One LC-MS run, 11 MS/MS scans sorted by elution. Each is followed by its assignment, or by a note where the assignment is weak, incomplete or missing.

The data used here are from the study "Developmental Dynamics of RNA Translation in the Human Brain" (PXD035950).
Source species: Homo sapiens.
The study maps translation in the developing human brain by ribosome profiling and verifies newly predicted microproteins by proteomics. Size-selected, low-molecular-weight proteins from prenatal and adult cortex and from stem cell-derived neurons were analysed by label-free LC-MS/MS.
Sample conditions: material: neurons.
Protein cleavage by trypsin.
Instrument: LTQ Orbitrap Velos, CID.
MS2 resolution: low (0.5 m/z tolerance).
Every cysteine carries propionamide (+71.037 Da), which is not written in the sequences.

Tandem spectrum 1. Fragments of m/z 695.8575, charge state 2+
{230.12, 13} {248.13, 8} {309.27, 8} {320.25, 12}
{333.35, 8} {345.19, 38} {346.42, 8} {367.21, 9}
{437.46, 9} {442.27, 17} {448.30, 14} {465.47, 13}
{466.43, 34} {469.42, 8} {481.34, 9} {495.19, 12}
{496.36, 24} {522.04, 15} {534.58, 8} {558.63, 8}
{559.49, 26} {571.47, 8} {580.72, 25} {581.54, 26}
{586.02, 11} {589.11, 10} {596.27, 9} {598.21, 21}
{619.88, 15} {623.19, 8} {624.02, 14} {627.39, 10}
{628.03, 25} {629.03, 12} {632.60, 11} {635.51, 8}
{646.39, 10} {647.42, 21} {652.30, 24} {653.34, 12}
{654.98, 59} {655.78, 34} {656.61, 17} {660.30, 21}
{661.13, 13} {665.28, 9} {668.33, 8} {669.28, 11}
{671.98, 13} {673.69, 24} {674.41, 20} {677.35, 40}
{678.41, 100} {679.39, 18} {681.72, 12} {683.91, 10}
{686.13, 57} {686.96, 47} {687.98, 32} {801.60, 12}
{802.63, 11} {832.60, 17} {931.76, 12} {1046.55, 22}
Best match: TETQEKN[Deamidated]TLPTK
Match confidence: 0.99
Next best: nothing close
Modifications: deamidation on N7
Calculated mass: 1389.6987 Da
Precursor mass error: +1.2 ppm
Explained intensity: 16%
Residues the ladder does not order: T1-Q4, T8-L9, T11-K12
Peak annotations:
{230.12, 13}[n/a] {248.13, 8}[y2] {309.27, 8}[n/a] {320.25, 12}[n/a]
{333.35, 8}[n/a] {345.19, 38}[y3] {346.42, 8}[n/a] {367.21, 9}[n/a]
{437.46, 9}[n/a] {442.27, 17}[b4-H2O] {448.30, 14}[n/a] {465.47, 13}[n/a]
{466.43, 34}[y8(2+)] {469.42, 8}[n/a] {481.34, 9}[n/a] {495.19, 12}[n/a]
{496.36, 24}[n/a] {522.04, 15}[n/a] {534.58, 8}[n/a] {558.63, 8}[n/a]
{559.49, 26}[y5] {571.47, 8}[n/a] {580.72, 25}[n/a] {581.54, 26}[n/a]
{586.02, 11}[n/a] {589.11, 10}[b5] {596.27, 9}[n/a] {598.21, 21}[n/a]
{619.88, 15}[n/a] {623.19, 8}[n/a] {624.02, 14}[n/a] {627.39, 10}[n/a]
{628.03, 25}[n/a] {629.03, 12}[n/a] {632.60, 11}[n/a] {635.51, 8}[n/a]
{646.39, 10}[n/a] {647.42, 21}[n/a] {652.30, 24}[n/a] {653.34, 12}[n/a]
{654.98, 59}[n/a] {655.78, 34}[n/a] {656.61, 17}[n/a] {660.30, 21}[n/a]
{661.13, 13}[n/a] {665.28, 9}[n/a] {668.33, 8}[n/a] {669.28, 11}[n/a]
{671.98, 13}[n/a] {673.69, 24}[n/a] {674.41, 20}[y6] {677.35, 40}[n/a]
{678.41, 100}[n/a] {679.39, 18}[n/a] {681.72, 12}[n/a] {683.91, 10}[n/a]
{686.13, 57}[n/a] {686.96, 47}[n/a] {687.98, 32}[n/a] {801.60, 12}[n/a]
{802.63, 11}[n/a] {832.60, 17}[b7] {931.76, 12}[n/a] {1046.55, 22}[b9]

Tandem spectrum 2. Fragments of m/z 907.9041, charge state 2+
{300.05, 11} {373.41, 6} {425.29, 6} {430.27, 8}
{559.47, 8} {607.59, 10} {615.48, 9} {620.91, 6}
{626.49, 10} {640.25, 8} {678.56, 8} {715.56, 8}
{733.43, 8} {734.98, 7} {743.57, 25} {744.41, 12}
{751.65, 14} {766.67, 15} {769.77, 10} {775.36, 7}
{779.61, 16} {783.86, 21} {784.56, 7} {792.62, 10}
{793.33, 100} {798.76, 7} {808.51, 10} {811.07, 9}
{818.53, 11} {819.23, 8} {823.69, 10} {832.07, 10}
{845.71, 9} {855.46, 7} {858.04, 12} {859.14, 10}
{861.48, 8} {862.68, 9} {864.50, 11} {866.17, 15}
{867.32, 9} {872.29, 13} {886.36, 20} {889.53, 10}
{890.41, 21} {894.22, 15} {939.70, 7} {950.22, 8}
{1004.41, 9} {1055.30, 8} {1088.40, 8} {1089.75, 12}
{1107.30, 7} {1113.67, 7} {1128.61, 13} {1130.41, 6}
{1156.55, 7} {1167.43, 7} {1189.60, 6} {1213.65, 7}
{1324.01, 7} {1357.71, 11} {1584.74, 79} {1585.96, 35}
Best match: SGERPVTAGEEDEQVPD
Match confidence: 0.99
Next best: nothing close
Modifications: none
Calculated mass: 1813.7966 Da
Precursor mass error: -1.6 ppm
Explained intensity: 33%
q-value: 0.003
Residues the ladder does not order: G2-R4, P5-V6, A8-G9, D12-E13, P16-D17
Peak annotations:
{300.05, 11}[n/a] {373.41, 6}[n/a] {425.29, 6}[n/a] {430.27, 8}[b4]
{559.47, 8}[n/a] {607.59, 10}[n/a] {615.48, 9}[n/a] {620.91, 6}[n/a]
{626.49, 10}[b6] {640.25, 8}[n/a] {678.56, 8}[n/a] {715.56, 8}[n/a]
{733.43, 8}[n/a] {734.98, 7}[n/a] {743.57, 25}[b14(2+)] {744.41, 12}[n/a]
{751.65, 14}[n/a] {766.67, 15}[n/a] {769.77, 10}[n/a] {775.36, 7}[n/a]
{779.61, 16}[n/a] {783.86, 21}[n/a] {784.56, 7}[n/a] {792.62, 10}[n/a]
{793.33, 100}[b15(2+)] {798.76, 7}[n/a] {808.51, 10}[n/a] {811.07, 9}[n/a]
{818.53, 11}[n/a] {819.23, 8}[n/a] {823.69, 10}[n/a] {832.07, 10}[n/a]
{845.71, 9}[n/a] {855.46, 7}[b9] {858.04, 12}[n/a] {859.14, 10}[n/a]
{861.48, 8}[n/a] {862.68, 9}[n/a] {864.50, 11}[y16(2+)] {866.17, 15}[n/a]
{867.32, 9}[n/a] {872.29, 13}[n/a] {886.36, 20}[n/a] {889.53, 10}[n/a]
{890.41, 21}[n/a] {894.22, 15}[n/a] {939.70, 7}[n/a] {950.22, 8}[n/a]
{1004.41, 9}[n/a] {1055.30, 8}[n/a] {1088.40, 8}[y10] {1089.75, 12}[n/a]
{1107.30, 7}[n/a] {1113.67, 7}[b11] {1128.61, 13}[n/a] {1130.41, 6}[n/a]
{1156.55, 7}[n/a] {1167.43, 7}[n/a] {1189.60, 6}[y11] {1213.65, 7}[n/a]
{1324.01, 7}[n/a] {1357.71, 11}[b13] {1584.74, 79}[b15] {1585.96, 35}[n/a]

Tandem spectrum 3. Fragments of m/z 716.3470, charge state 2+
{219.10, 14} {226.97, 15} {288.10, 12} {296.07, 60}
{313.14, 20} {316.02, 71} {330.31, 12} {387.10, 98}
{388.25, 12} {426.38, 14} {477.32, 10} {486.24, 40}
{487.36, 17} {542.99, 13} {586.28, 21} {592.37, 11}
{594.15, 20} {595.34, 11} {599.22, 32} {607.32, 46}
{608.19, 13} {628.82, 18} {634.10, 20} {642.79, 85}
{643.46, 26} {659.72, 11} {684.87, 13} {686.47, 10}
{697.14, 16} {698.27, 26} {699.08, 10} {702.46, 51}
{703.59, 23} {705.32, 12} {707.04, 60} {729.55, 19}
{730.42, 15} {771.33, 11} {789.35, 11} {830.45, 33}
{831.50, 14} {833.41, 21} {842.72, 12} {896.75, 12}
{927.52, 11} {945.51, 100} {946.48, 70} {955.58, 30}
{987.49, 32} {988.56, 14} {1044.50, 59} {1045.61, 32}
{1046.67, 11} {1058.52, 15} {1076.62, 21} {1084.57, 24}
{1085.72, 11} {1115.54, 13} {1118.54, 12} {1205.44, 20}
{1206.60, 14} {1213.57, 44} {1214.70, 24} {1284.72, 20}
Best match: ILENEKDLEEAE
Match confidence: 0.99
Next best: nothing close
Modifications: none
Calculated mass: 1430.6777 Da
Precursor mass error: +1.2 ppm
Explained intensity: 32%
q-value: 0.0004
Residues the ladder does not order: N4-E5, D7-L8
Peak annotations:
{219.10, 14}[y2] {226.97, 15}[n/a] {288.10, 12}[n/a] {296.07, 60}[n/a]
{313.14, 20}[n/a] {316.02, 71}[n/a] {330.31, 12}[n/a] {387.10, 98}[n/a]
{388.25, 12}[n/a] {426.38, 14}[n/a] {477.32, 10}[y4] {486.24, 40}[n/a]
{487.36, 17}[n/a] {542.99, 13}[b9(2+)] {586.28, 21}[n/a] {592.37, 11}[n/a]
{594.15, 20}[n/a] {595.34, 11}[n/a] {599.22, 32}[b5] {607.32, 46}[b10(2+)]
{608.19, 13}[n/a] {628.82, 18}[n/a] {634.10, 20}[n/a] {642.79, 85}[b11(2+)]
{643.46, 26}[n/a] {659.72, 11}[y11(2+)] {684.87, 13}[n/a] {686.47, 10}[n/a]
{697.14, 16}[n/a] {698.27, 26}[n/a] {699.08, 10}[n/a] {702.46, 51}[n/a]
{703.59, 23}[n/a] {705.32, 12}[y6] {707.04, 60}[parent-H2O(2+)] {729.55, 19}[n/a]
{730.42, 15}[n/a] {771.33, 11}[n/a] {789.35, 11}[n/a] {830.45, 33}[n/a]
{831.50, 14}[n/a] {833.41, 21}[y7] {842.72, 12}[n/a] {896.75, 12}[n/a]
{927.52, 11}[a8] {945.51, 100}[n/a] {946.48, 70}[n/a] {955.58, 30}[b8]
{987.49, 32}[n/a] {988.56, 14}[n/a] {1044.50, 59}[n/a] {1045.61, 32}[n/a]
{1046.67, 11}[n/a] {1058.52, 15}[y9-H2O] {1076.62, 21}[y9] {1084.57, 24}[b9]
{1085.72, 11}[b9 iso1] {1115.54, 13}[n/a] {1118.54, 12}[n/a] {1205.44, 20}[y10]
{1206.60, 14}[y10 iso1] {1213.57, 44}[b10] {1214.70, 24}[b10 iso1] {1284.72, 20}[b11]

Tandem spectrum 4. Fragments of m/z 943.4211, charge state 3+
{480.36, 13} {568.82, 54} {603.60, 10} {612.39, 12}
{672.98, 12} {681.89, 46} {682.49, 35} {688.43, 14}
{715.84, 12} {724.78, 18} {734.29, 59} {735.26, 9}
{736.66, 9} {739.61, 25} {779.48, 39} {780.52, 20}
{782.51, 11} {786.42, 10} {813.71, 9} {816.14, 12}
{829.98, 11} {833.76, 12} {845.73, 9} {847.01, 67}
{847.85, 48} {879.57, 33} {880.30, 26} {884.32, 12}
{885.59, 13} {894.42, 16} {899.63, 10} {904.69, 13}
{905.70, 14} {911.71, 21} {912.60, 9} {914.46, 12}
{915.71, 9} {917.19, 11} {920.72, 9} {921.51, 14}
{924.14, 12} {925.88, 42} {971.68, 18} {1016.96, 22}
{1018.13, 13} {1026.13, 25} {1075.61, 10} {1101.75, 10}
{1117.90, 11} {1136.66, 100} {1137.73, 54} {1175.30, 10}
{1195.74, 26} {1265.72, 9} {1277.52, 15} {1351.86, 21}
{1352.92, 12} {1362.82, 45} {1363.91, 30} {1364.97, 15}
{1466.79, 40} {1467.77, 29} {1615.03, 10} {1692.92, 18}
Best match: RPPEPTTPW[Dioxidation]QEDPEPEDENLYEK
Match confidence: 0.35
Next best: nothing close
Peak annotations:
{480.36, 13}[b4] {568.82, 54}[y9(2+)] {603.60, 10}[n/a] {612.39, 12}[n/a]
{672.98, 12}[n/a] {681.89, 46}[y11(2+)] {682.49, 35}[n/a] {688.43, 14}[n/a]
{715.84, 12}[n/a] {724.78, 18}[n/a] {734.29, 59}[b12(2+)] {735.26, 9}[n/a]
{736.66, 9}[n/a] {739.61, 25}[y12(2+)] {779.48, 39}[b7] {780.52, 20}[b7 iso1]
{782.51, 11}[b13(2+)] {786.42, 10}[n/a] {813.71, 9}[n/a] {816.14, 12}[n/a]
{829.98, 11}[n/a] {833.76, 12}[n/a] {845.73, 9}[n/a] {847.01, 67}[b14(2+)]
{847.85, 48}[n/a] {879.57, 33}[n/a] {880.30, 26}[n/a] {884.32, 12}[n/a]
{885.59, 13}[n/a] {894.42, 16}[n/a] {899.63, 10}[n/a] {904.69, 13}[n/a]
{905.70, 14}[n/a] {911.71, 21}[n/a] {912.60, 9}[n/a] {914.46, 12}[n/a]
{915.71, 9}[n/a] {917.19, 11}[n/a] {920.72, 9}[n/a] {921.51, 14}[n/a]
{924.14, 12}[n/a] {925.88, 42}[n/a] {971.68, 18}[n/a] {1016.96, 22}[n/a]
{1018.13, 13}[n/a] {1026.13, 25}[n/a] {1075.61, 10}[n/a] {1101.75, 10}[n/a]
{1117.90, 11}[n/a] {1136.66, 100}[y9] {1137.73, 54}[y9 iso1] {1175.30, 10}[y19(2+)]
{1195.74, 26}[b20(2+)] {1265.72, 9}[y10] {1277.52, 15}[b21(2+)] {1351.86, 21}[b11]
{1352.92, 12}[b11 iso1] {1362.82, 45}[y11] {1363.91, 30}[y11 iso1] {1364.97, 15}[n/a]
{1466.79, 40}[b12] {1467.77, 29}[b12 iso1] {1615.03, 10}[n/a] {1692.92, 18}[b14]

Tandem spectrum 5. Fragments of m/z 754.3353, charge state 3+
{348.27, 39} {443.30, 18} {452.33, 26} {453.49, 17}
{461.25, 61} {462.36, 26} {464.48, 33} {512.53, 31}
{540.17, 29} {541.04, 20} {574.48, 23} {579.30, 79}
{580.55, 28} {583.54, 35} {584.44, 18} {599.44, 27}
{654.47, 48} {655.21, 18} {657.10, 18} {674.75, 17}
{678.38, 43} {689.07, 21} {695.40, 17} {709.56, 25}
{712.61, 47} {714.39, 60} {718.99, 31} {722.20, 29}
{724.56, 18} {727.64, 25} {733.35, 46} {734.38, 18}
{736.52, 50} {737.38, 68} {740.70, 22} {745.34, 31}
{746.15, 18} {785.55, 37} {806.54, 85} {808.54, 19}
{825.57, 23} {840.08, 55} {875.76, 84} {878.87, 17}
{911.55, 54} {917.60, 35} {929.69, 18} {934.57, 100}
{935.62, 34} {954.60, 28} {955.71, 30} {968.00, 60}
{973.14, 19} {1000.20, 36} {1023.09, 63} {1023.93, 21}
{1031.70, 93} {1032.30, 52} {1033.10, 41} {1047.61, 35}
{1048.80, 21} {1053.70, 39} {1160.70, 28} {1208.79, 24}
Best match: AQQLAAELEVEMM[Dioxidation]ADM[Oxidation]YNR
Match confidence: 0.60
Next best: AQQLAAELEVEM[Dioxidation]MADM[Oxidation]YNR - 0.25
The peaks do not settle the modification site.
Peak annotations, assuming the first:
{348.27, 39}[n/a] {443.30, 18}[n/a] {452.33, 26}[y3] {453.49, 17}[n/a]
{461.25, 61}[n/a] {462.36, 26}[n/a] {464.48, 33}[n/a] {512.53, 31}[b5]
{540.17, 29}[n/a] {541.04, 20}[n/a] {574.48, 23}[n/a] {579.30, 79}[n/a]
{580.55, 28}[n/a] {583.54, 35}[b6] {584.44, 18}[b6 iso1] {599.44, 27}[y4]
{654.47, 48}[y10(2+)] {655.21, 18}[n/a] {657.10, 18}[n/a] {674.75, 17}[n/a]
{678.38, 43}[n/a] {689.07, 21}[n/a] {695.40, 17}[n/a] {709.56, 25}[n/a]
{712.61, 47}[b7] {714.39, 60}[y5] {718.99, 31}[y11(2+)] {722.20, 29}[n/a]
{724.56, 18}[n/a] {727.64, 25}[n/a] {733.35, 46}[n/a] {734.38, 18}[n/a]
{736.52, 50}[n/a] {737.38, 68}[n/a] {740.70, 22}[n/a] {745.34, 31}[n/a]
{746.15, 18}[n/a] {785.55, 37}[y6] {806.54, 85}[n/a] {808.54, 19}[b8-NH3]
{825.57, 23}[b8] {840.08, 55}[y13(2+)] {875.76, 84}[y14(2+)] {878.87, 17}[n/a]
{911.55, 54}[n/a] {917.60, 35}[n/a] {929.69, 18}[n/a] {934.57, 100}[n/a]
{935.62, 34}[n/a] {954.60, 28}[b9] {955.71, 30}[n/a] {968.00, 60}[n/a]
{973.14, 19}[n/a] {1000.20, 36}[n/a] {1023.09, 63}[n/a] {1023.93, 21}[n/a]
{1031.70, 93}[y17(2+)] {1032.30, 52}[n/a] {1033.10, 41}[n/a] {1047.61, 35}[n/a]
{1048.80, 21}[n/a] {1053.70, 39}[b10] {1160.70, 28}[n/a] {1208.79, 24}[n/a]

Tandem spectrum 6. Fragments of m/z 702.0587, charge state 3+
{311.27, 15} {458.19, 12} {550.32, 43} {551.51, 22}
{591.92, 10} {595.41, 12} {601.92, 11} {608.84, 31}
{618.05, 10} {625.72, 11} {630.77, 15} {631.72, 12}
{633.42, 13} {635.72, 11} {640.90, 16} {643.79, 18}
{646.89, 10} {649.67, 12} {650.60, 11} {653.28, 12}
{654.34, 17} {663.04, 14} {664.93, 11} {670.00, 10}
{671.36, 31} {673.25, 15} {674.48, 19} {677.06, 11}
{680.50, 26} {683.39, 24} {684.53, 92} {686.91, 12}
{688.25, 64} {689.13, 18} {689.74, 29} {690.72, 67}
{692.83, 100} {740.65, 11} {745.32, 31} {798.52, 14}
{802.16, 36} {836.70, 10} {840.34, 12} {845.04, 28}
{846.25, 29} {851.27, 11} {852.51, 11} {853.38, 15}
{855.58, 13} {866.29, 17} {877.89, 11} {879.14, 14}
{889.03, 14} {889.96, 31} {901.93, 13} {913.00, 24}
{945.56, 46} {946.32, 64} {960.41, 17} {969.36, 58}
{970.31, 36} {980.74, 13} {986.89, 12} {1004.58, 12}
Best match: unidentified

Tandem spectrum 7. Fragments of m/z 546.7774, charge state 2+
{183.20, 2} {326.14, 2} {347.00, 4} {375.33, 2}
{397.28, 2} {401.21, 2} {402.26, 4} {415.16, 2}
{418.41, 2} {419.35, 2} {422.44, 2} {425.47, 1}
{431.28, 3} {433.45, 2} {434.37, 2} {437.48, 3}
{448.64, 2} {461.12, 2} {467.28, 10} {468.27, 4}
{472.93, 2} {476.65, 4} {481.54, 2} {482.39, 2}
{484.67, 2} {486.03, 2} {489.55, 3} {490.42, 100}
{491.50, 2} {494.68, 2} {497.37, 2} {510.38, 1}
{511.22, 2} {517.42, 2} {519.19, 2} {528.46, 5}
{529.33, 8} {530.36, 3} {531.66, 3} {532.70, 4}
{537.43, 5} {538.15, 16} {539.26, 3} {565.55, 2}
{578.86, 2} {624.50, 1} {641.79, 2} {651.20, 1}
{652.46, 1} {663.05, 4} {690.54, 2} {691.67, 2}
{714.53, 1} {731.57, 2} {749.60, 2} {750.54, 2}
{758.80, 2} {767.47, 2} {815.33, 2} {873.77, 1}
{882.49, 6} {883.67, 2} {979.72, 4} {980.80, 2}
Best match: no reliable match

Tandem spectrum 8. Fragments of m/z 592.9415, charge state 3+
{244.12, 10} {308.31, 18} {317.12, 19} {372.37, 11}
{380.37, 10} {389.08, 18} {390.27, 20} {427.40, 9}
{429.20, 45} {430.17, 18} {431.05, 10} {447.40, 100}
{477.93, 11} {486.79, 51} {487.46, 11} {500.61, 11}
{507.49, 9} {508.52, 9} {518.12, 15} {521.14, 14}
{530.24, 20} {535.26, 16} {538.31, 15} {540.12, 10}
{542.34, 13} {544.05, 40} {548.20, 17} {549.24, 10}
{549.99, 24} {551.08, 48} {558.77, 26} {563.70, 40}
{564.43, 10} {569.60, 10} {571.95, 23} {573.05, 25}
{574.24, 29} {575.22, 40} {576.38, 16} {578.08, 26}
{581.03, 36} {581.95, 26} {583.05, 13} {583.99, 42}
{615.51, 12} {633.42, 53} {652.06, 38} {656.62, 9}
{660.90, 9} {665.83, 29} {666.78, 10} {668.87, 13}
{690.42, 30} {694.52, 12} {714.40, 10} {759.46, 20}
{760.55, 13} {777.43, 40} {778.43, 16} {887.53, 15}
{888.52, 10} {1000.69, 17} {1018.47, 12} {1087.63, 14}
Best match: no confident match

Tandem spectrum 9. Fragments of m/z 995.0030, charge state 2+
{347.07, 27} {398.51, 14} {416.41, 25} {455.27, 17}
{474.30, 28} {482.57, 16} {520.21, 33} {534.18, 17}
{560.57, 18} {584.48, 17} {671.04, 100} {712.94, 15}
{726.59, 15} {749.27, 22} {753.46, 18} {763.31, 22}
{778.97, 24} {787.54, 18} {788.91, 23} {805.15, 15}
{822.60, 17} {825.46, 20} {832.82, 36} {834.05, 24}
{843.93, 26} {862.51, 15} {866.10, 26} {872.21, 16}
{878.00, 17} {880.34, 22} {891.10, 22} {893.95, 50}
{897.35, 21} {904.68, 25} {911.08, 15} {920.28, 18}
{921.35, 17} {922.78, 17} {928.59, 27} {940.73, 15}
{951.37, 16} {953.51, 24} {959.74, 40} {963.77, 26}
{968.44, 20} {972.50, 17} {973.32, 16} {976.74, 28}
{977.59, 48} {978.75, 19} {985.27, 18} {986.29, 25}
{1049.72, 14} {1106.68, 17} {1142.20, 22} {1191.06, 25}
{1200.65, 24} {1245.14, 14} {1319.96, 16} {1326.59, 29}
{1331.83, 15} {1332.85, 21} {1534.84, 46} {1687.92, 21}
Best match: NVLQPSSVDSQTAM[Oxidation]VLVNA
Match confidence: 0.25
Next best: nothing close
Peak annotations:
{347.07, 27}[n/a] {398.51, 14}[n/a] {416.41, 25}[y4] {455.27, 17}[b4]
{474.30, 28}[n/a] {482.57, 16}[n/a] {520.21, 33}[n/a] {534.18, 17}[n/a]
{560.57, 18}[n/a] {584.48, 17}[n/a] {671.04, 100}[n/a] {712.94, 15}[n/a]
{726.59, 15}[b7] {749.27, 22}[n/a] {753.46, 18}[n/a] {763.31, 22}[n/a]
{778.97, 24}[n/a] {787.54, 18}[n/a] {788.91, 23}[n/a] {805.15, 15}[n/a]
{822.60, 17}[n/a] {825.46, 20}[b8] {832.82, 36}[n/a] {834.05, 24}[n/a]
{843.93, 26}[n/a] {862.51, 15}[n/a] {866.10, 26}[n/a] {872.21, 16}[n/a]
{878.00, 17}[n/a] {880.34, 22}[n/a] {891.10, 22}[n/a] {893.95, 50}[n/a]
{897.35, 21}[n/a] {904.68, 25}[n/a] {911.08, 15}[n/a] {920.28, 18}[n/a]
{921.35, 17}[n/a] {922.78, 17}[n/a] {928.59, 27}[n/a] {940.73, 15}[b9]
{951.37, 16}[n/a] {953.51, 24}[n/a] {959.74, 40}[n/a] {963.77, 26}[n/a]
{968.44, 20}[n/a] {972.50, 17}[n/a] {973.32, 16}[n/a] {976.74, 28}[n/a]
{977.59, 48}[n/a] {978.75, 19}[n/a] {985.27, 18}[n/a] {986.29, 25}[parent-H2O(2+)]
{1049.72, 14}[y10] {1106.68, 17}[n/a] {1142.20, 22}[n/a] {1191.06, 25}[n/a]
{1200.65, 24}[n/a] {1245.14, 14}[n/a] {1319.96, 16}[n/a] {1326.59, 29}[n/a]
{1331.83, 15}[n/a] {1332.85, 21}[n/a] {1534.84, 46}[y15] {1687.92, 21}[n/a]

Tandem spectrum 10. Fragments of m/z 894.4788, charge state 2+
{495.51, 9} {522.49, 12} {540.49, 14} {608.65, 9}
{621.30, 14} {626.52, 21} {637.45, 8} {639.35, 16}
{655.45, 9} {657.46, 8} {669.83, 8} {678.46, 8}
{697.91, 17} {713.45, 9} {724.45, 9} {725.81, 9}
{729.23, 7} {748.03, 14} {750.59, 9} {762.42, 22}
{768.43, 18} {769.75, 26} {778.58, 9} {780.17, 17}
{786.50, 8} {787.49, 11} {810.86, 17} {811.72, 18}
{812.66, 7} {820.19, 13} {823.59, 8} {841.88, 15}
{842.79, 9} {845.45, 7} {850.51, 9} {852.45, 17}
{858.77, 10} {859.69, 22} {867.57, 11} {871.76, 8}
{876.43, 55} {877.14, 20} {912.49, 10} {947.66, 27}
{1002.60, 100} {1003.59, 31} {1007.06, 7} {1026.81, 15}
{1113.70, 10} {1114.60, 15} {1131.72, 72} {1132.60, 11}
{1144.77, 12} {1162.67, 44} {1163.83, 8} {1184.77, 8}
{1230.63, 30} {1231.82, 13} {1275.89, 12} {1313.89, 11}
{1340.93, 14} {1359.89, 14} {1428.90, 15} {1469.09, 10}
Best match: ALTQVLSQANTGGVQSTL
Match confidence: 0.99
Next best: nothing close
Modifications: none
Calculated mass: 1786.9425 Da
Precursor mass error: +0.3 ppm
Explained intensity: 27%
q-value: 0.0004
Residues the ladder does not order: A1-V5, T11-G12, G13-V14, S16-L18
Peak annotations:
{495.51, 9}[b5-H2O] {522.49, 12}[n/a] {540.49, 14}[n/a] {608.65, 9}[b6-H2O]
{621.30, 14}[n/a] {626.52, 21}[b6] {637.45, 8}[n/a] {639.35, 16}[n/a]
{655.45, 9}[n/a] {657.46, 8}[n/a] {669.83, 8}[n/a] {678.46, 8}[n/a]
{697.91, 17}[n/a] {713.45, 9}[b7] {724.45, 9}[n/a] {725.81, 9}[n/a]
{729.23, 7}[n/a] {748.03, 14}[n/a] {750.59, 9}[n/a] {762.42, 22}[y8]
{768.43, 18}[n/a] {769.75, 26}[n/a] {778.58, 9}[n/a] {780.17, 17}[n/a]
{786.50, 8}[n/a] {787.49, 11}[n/a] {810.86, 17}[n/a] {811.72, 18}[n/a]
{812.66, 7}[n/a] {820.19, 13}[n/a] {823.59, 8}[b8-H2O] {841.88, 15}[n/a]
{842.79, 9}[n/a] {845.45, 7}[n/a] {850.51, 9}[n/a] {852.45, 17}[n/a]
{858.77, 10}[n/a] {859.69, 22}[n/a] {867.57, 11}[n/a] {871.76, 8}[n/a]
{876.43, 55}[y9] {877.14, 20}[n/a] {912.49, 10}[b9] {947.66, 27}[y10]
{1002.60, 100}[n/a] {1003.59, 31}[n/a] {1007.06, 7}[n/a] {1026.81, 15}[b10]
{1113.70, 10}[n/a] {1114.60, 15}[n/a] {1131.72, 72}[n/a] {1132.60, 11}[n/a]
{1144.77, 12}[n/a] {1162.67, 44}[y12] {1163.83, 8}[y12 iso1] {1184.77, 8}[b12]
{1230.63, 30}[n/a] {1231.82, 13}[n/a] {1275.89, 12}[y13] {1313.89, 11}[n/a]
{1340.93, 14}[b14] {1359.89, 14}[n/a] {1428.90, 15}[n/a] {1469.09, 10}[b15]

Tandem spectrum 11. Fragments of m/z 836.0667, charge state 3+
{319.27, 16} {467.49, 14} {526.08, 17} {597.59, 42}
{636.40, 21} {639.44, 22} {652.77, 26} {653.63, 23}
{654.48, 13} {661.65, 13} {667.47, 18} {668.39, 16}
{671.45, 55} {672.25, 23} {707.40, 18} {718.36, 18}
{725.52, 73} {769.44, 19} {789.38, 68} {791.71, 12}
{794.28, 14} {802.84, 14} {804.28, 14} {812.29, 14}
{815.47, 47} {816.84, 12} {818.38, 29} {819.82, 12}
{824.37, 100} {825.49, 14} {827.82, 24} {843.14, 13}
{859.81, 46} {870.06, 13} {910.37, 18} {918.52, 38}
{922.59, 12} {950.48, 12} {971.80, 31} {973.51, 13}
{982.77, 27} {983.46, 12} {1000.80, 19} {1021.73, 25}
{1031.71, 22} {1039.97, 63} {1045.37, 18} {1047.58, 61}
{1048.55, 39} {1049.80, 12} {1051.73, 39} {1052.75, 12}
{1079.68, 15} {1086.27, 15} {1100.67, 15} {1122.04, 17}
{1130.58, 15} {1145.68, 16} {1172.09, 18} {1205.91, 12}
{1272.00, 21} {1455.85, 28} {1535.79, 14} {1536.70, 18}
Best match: LLDSLEPPGEPGPSTNIPENDTVD
Match confidence: 0.60
Next best: nothing close
Peak annotations:
{319.27, 16}[n/a] {467.49, 14}[n/a] {526.08, 17}[n/a] {597.59, 42}[n/a]
{636.40, 21}[n/a] {639.44, 22}[n/a] {652.77, 26}[n/a] {653.63, 23}[n/a]
{654.48, 13}[n/a] {661.65, 13}[n/a] {667.47, 18}[n/a] {668.39, 16}[n/a]
{671.45, 55}[b6] {672.25, 23}[b6 iso1] {707.40, 18}[n/a] {718.36, 18}[n/a]
{725.52, 73}[n/a] {769.44, 19}[n/a] {789.38, 68}[y7] {791.71, 12}[n/a]
{794.28, 14}[b16-H2O(2+)] {802.84, 14}[n/a] {804.28, 14}[n/a] {812.29, 14}[n/a]
{815.47, 47}[n/a] {816.84, 12}[n/a] {818.38, 29}[n/a] {819.82, 12}[n/a]
{824.37, 100}[n/a] {825.49, 14}[n/a] {827.82, 24}[n/a] {843.14, 13}[n/a]
{859.81, 46}[b17(2+)] {870.06, 13}[n/a] {910.37, 18}[n/a] {918.52, 38}[n/a]
{922.59, 12}[b9] {950.48, 12}[n/a] {971.80, 31}[n/a] {973.51, 13}[n/a]
{982.77, 27}[n/a] {983.46, 12}[n/a] {1000.80, 19}[n/a] {1021.73, 25}[n/a]
{1031.71, 22}[n/a] {1039.97, 63}[n/a] {1045.37, 18}[n/a] {1047.58, 61}[n/a]
{1048.55, 39}[n/a] {1049.80, 12}[n/a] {1051.73, 39}[b10] {1052.75, 12}[b10 iso1]
{1079.68, 15}[n/a] {1086.27, 15}[n/a] {1100.67, 15}[y10-NH3] {1122.04, 17}[n/a]
{1130.58, 15}[n/a] {1145.68, 16}[n/a] {1172.09, 18}[n/a] {1205.91, 12}[b12]
{1272.00, 21}[n/a] {1455.85, 28}[y14] {1535.79, 14}[n/a] {1536.70, 18}[n/a]